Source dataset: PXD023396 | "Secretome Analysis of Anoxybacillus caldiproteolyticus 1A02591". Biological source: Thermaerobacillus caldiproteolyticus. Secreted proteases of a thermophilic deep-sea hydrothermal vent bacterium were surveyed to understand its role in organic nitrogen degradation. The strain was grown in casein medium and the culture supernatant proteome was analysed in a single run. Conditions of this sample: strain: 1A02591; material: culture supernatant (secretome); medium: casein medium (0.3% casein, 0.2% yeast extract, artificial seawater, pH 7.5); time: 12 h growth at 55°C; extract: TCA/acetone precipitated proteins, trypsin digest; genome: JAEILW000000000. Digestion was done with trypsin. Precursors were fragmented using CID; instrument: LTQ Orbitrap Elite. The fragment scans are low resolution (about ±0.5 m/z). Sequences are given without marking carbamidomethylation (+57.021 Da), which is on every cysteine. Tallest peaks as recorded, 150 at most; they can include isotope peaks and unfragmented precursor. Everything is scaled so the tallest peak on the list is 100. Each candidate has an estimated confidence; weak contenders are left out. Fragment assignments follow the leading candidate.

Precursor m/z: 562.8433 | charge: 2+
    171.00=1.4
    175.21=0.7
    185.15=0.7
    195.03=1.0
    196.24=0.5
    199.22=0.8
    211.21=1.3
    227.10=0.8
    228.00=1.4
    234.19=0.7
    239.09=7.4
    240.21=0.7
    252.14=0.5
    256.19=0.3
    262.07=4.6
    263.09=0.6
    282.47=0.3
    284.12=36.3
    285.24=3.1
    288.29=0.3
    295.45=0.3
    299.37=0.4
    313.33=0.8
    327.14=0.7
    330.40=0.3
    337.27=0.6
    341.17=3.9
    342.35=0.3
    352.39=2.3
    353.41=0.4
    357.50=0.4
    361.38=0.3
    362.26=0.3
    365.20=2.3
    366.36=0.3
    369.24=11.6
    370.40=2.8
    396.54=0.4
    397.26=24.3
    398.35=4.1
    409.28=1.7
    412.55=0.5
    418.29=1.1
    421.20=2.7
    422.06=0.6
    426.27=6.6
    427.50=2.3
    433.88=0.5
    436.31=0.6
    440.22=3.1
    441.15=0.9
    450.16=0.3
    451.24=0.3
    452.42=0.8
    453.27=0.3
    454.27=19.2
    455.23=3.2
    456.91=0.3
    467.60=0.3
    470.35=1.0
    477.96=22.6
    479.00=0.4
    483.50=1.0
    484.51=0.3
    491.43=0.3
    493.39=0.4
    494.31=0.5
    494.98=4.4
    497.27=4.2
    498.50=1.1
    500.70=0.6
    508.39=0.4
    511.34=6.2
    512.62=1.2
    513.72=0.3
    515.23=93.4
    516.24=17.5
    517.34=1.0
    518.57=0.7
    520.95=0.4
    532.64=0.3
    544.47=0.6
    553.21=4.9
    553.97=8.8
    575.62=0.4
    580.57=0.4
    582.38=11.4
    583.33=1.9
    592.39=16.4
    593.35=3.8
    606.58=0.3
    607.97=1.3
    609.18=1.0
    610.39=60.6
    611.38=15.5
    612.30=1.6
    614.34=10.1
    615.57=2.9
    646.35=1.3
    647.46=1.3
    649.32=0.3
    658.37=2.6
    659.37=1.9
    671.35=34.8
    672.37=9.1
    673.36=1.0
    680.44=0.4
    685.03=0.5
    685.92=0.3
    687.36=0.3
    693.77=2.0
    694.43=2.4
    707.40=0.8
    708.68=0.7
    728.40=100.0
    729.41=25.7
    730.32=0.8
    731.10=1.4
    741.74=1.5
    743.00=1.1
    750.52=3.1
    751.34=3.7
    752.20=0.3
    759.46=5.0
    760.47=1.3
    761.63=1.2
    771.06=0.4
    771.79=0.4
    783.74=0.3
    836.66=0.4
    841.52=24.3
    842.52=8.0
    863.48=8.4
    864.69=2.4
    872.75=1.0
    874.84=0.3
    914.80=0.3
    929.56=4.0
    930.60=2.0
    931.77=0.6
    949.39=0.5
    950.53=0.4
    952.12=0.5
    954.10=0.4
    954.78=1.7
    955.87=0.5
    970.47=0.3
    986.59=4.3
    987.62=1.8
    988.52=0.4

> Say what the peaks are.
262.07	y2 +SR
515.23	y5 +PGV
614.34	y6 +V
671.35	y7 +G
728.40	y8 +G
841.52	y9 +L
421.20	y9++
477.96	y10++ +L
284.12	b3 +GIL
397.26	b4 +L
454.27	b5 +G
511.34	b6 +G
610.39	b7 +V
863.48	b10 +PGV
497.27	y5-H2O
592.39	b7-H2O
369.24	a4
426.27	a5
582.38	a7
553.97	p-H2O++
398.35	b4 13C
455.23	b5 13C
516.24	y5 13C
611.38	b7 13C
672.37	y7 13C
729.41	y8 13C
842.52	y9 13C

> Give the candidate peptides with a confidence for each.
GILLGGVPGVSR (secure)

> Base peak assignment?
m/z 728.40 is due to y8, that is, the last 8 residues (GGVPGVSR), charge 1+.